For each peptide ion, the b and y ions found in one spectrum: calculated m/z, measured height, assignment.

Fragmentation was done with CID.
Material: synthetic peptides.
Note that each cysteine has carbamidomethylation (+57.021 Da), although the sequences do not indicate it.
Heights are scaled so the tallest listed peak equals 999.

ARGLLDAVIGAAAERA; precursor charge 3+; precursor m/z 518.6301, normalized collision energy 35
143.087; 2 "b3^2+",
188.103; 10 "y3^2+",
228.146; 10 "b2",
246.156; 10 "y2",
256.171; 12 "b5^2+",
259.140; 30 "y5^2+",
285.167; 6 "b3",
313.685; 36 "b6^2+",
323.169; 78 "y7^2+",
349.203; 33 "b7^2+",
375.199; 38 "y3",
379.711; 400 "y8^2+",
398.251; 36 "b4",
398.737; 310 "b8^2+",
429.246; 145 "y9^2+",
446.236; 400 "y4",
455.279; 704 "b9^2+",
464.764; 165 "y10^2+",
483.790; 441 "b10^2+",
511.335; 53 "b5",
519.309; 3 "b11^2+",
522.278; 10 "y11^2+",
554.827; 438 "b12^2+",
588.310; 212 "y6",
590.346; 19 "b13^2+",
626.362; 74 "b6",
635.362; 57 "y13^2+",
645.331; 747 "y7",
654.867; 64 "b14^2+",
663.872; 171 "y14^2+",
697.399; 999 "b7",
732.918; 322 "b15^2+",
741.923; 31 "y15^2+",
758.416; 111 "y8",
796.468; 401 "b8",
857.484; 8 "y9",
909.552; 57 "b9",
966.573; 10 "b10",
1037.610; 5 "b11"

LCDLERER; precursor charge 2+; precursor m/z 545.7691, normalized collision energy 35
175.119; 157 "y1",
274.122; 67 "b2",
295.156; 10 "y4^2+",
304.162; 98 "y2",
351.698; 999 "y5^2+",
389.149; 156 "b3",
409.212; 229 "y6^2+",
460.263; 227 "y3",
489.227; 158 "y7^2+",
502.233; 31 "b4",
589.305; 28 "y4",
631.276; 44 "b5",
702.389; 49 "y5",
787.377; 55 "b6",
817.416; 67 "y6",
916.419; 351 "b7",
977.447; 6 "y7"

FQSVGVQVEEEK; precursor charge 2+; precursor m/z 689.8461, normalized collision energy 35
276.134; 401 "b2",
276.155; 401 "y2",
363.166; 87 "b3",
381.187; 1 "y6^2+",
405.198; 54 "y3",
459.232; 3 "y8^2+",
462.235; 43 "b4",
508.767; 4 "y9^2+",
519.256; 21 "b5",
534.241; 153 "y4",
552.283; 30 "y10^2+",
616.312; 30 "y11^2+",
618.325; 65 "b6",
633.309; 103 "y5",
746.383; 34 "b7",
761.368; 264 "y6",
845.452; 59 "b8",
860.436; 96 "y7",
917.457; 722 "y8",
974.494; 43 "b9",
1016.526; 249 "y9",
1103.537; 999 "b10",
1103.558; 999 "y10",
1231.616; 1 "y11",
1232.579; 21 "b11"